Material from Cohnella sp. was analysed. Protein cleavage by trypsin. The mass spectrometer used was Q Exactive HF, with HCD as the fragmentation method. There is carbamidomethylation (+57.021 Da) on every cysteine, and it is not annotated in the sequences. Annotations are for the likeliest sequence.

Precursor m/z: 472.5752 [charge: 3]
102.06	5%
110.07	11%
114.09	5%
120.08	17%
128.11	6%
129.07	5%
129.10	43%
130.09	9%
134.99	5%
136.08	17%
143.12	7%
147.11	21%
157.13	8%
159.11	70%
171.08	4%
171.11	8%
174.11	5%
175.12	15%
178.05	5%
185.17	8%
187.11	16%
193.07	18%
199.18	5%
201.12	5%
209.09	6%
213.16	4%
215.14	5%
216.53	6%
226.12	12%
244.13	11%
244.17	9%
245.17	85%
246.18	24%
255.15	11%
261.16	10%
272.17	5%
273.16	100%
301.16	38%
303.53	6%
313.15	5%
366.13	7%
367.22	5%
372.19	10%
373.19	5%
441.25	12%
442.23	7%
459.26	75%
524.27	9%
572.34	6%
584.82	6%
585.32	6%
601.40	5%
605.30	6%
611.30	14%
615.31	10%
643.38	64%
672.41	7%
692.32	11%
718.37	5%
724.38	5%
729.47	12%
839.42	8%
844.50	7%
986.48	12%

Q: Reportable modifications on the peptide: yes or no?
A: Nope.

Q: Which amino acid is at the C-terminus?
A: K = lysine.

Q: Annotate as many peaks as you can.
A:
y1: 147.11
y2: 246.18
y4: 524.27
y5: 611.30
y6: 724.38
y7: 839.42
y8: 986.48
y10^2+: 615.31
b2: 187.11
b6: 692.32
y1-H2O: 129.10
y1-NH3: 130.09
a2: 159.11
internal SYD: 366.13
imm(F): 120.08
imm(Y): 136.08

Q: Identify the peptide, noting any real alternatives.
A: SVDKFDLSYDVK (0.99)

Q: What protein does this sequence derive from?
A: RNA polymerase sigma factor (DFP98_14420, A0A3D9I080, Cohnella phaseoli), residues 73 to 84.

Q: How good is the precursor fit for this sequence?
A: The mass error is +4.1 ppm, as the calculated m/z is 472.5733.

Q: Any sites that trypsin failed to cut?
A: 1, on the C-terminal side of K4.